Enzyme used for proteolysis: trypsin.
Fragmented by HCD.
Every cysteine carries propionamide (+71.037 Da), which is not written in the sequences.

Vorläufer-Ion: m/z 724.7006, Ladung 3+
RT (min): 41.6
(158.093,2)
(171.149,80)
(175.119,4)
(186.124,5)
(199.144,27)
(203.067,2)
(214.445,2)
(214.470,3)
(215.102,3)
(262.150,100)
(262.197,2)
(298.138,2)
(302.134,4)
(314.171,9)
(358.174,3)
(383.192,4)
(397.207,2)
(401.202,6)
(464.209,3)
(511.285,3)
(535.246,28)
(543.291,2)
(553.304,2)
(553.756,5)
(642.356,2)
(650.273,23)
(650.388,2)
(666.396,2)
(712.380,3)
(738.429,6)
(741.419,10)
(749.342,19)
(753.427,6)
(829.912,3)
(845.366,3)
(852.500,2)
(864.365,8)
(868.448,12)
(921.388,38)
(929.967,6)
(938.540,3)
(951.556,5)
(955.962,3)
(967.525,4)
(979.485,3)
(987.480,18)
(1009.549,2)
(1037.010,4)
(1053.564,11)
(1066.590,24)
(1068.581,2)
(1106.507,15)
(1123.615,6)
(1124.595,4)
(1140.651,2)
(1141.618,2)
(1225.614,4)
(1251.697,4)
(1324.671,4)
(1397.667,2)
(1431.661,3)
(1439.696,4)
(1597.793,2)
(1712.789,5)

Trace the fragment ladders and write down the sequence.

Neutral mass 2171.080 Da (precursor m/z 724.7006, 3+).

y series (read from the C-terminus; start 19.018, water plus a proton):
y1 175.119: +156.101 = R
y2 262.150: +87.031 = S
y4 464.209: +202.059 = tentatively A + M, or D + S, order unknown
y5 535.246: +71.037 = A
y6 650.273: +115.027 = D
y7 749.342: +99.069 = V
y8 864.365: +115.023 = D
y9 921.388: +57.023 = G
y11 1106.507: +185.119 = tentatively G + K, order unknown
y? 1431.661: +325.154 = unidentified residues
Delta (MH+ - last y): 740.43 = unidentified residues

In the b series, reading runs from the N-terminus and begins at a proton (1.007):
b2 199.144: +198.137 = perhaps V + V
b3 314.171: +115.027 = D
b4 401.202: +87.031 = S
b? 741.419: +340.217 = unidentified residues
b? 951.556: +210.137 = tentatively L/I + P, order unknown
b? 1066.590: +115.034 = D
b? 1123.615: +57.025 = G
b? 1251.697: +128.082 = K

Result: {198.137}DS{340.217}{210.137}DGKGDVDA{202.059}SR, incomplete where a mass is shown.

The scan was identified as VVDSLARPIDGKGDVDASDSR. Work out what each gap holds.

The gap of 198.137 is VV, calculated 198.137.
The gap of 340.217 is LAR, calculated 340.222.
The gap of 210.137 is PI, calculated 210.137.
The gap of 202.059 is SD, calculated 202.059.
Its calculated mass is 2171.082 Da, and the precursor gives 2171.080.

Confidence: 99%
Peak annotations:
| m/z | ion |
|---|---|
| 175.119 | y1 +R |
| 262.150 | y2 +S |
| 464.209 | y4 +SD |
| 535.246 | y5 +A |
| 650.273 | y6 +D |
| 749.342 | y7 +V |
| 864.365 | y8 +D |
| 921.388 | y9 +G |
| 1106.507 | y11 +GK |
| 553.756 | y11^2 |
| 1431.661 | y14 +PID |
| 829.912 | y16^2 +AR |
| 929.967 | y18^2 +SL |
| 987.480 | y19^2 +D |
| 1037.010 | y20^2 +V |
| 199.144 | b2 +VV |
| 314.171 | b3 +D |
| 401.202 | b4 +S |
| 741.419 | b7 +LAR |
| 951.556 | b9 +PI |
| 1066.590 | b10 +D |
| 1123.615 | b11 +G |
| 1251.697 | b12 +K |
| 712.380 | b14^2 +GD |
| 955.962 | b19^2 |
| 158.093 | y1-NH3 |
| 383.192 | b4-H2O |
| 553.304 | b11-H2O^2 |
| 171.149 | a2 |
| 186.124 | int GK |
| 203.067 | int DS |
| 215.102 | int VD |
| 302.134 | int VDS |
| 358.174 | int DGKG |
| 511.285 | int PIDGK |